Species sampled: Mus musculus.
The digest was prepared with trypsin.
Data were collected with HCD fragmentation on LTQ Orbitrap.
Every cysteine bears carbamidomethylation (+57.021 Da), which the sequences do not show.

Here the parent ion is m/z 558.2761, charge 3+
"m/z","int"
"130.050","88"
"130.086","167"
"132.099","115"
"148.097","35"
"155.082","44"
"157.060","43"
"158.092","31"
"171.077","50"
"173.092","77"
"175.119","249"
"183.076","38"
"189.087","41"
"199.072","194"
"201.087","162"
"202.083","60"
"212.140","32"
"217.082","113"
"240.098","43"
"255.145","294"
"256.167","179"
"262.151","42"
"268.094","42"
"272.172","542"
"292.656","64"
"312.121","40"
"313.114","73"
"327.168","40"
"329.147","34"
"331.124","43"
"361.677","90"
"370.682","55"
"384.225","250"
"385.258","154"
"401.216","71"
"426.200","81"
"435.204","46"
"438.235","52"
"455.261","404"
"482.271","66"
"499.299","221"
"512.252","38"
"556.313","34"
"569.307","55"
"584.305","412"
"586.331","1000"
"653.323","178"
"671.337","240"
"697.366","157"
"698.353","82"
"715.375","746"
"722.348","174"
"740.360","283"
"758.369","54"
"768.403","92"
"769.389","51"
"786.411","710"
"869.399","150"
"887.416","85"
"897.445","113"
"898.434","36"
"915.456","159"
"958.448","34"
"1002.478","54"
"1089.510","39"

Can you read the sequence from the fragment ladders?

For the precursor at m/z 558.2761 in charge state 3+, the neutral mass is 1671.806 Da.

With water plus a proton (19.018) as the starting point, the y ladder from the C-terminus reads:
y1 175.119: +156.101 = R
y2 272.172: +97.053 = P
y3 385.258: +113.086 = L/I
y4 499.299: +114.041 = N
y5 586.331: +87.032 = S
y6 715.375: +129.044 = E
y7 786.411: +71.036 = A
y8 915.456: +129.045 = E
y9 1002.478: +87.022 = S
y10 1089.510: +87.032 = S
The gap from the last y ion to the whole peptide (MH+) is 583.30, which corresponds to an unassigned stretch

b ladder as read from the N-terminus, with a proton (1.007) as the base:
b2 256.167: +255.160 = a gap consistent with R + V
b3 384.225: +128.058 = Q
b4 455.261: +71.036 = A
b5 584.305: +129.044 = E
b6 671.337: +87.032 = S
b7 758.369: +87.032 = S
b8 887.416: +129.047 = E
b9 958.448: +71.032 = A

Together the steps give {255.160}QAESSEAESNLPR, with each open stretch written as its mass. Each L may be isoleucine.

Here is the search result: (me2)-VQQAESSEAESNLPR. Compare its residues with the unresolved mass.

255.160 = (me2)-VQ (calculated 255.158)
The peptide's calculated mass is 1671.806 Da.

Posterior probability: 90%
Fragment ions: 586.331: y5; 715.375: y6; 786.411: y7; 272.172: y2; 584.305: b5; 455.261: b4; 255.145: y2-NH3; 740.360: b7-H2O; 384.225: b3; 175.119: y1; 671.337: b6; 499.299: y4; 199.072: int ES-H2O; 256.167: b2; 653.323: b6-H2O; 201.087: int AE; 915.456: y8; 697.366: y6-H2O; 385.258: y3; 869.399: b8-H2O; 217.082: int ES; 897.445: y8-H2O; 768.403: y7-H2O; 887.416: b8; 698.353: y6-NH3; 173.092: int AE-CO; 313.114: int ESN-H2O; 482.271: y4-NH3; 202.083: int SN; 569.307: y5-NH3; 758.369: b7; 1002.478: y9; 438.235: b4-NH3; 769.389: y7-NH3; 331.124: int ESN; 189.087: int ES-CO; 1089.510: y10; 183.076: int AE-H2O; 898.434: y8-NH3; 329.147: int QAE; 556.313: a5; 958.448: b9; 158.092: y1-NH3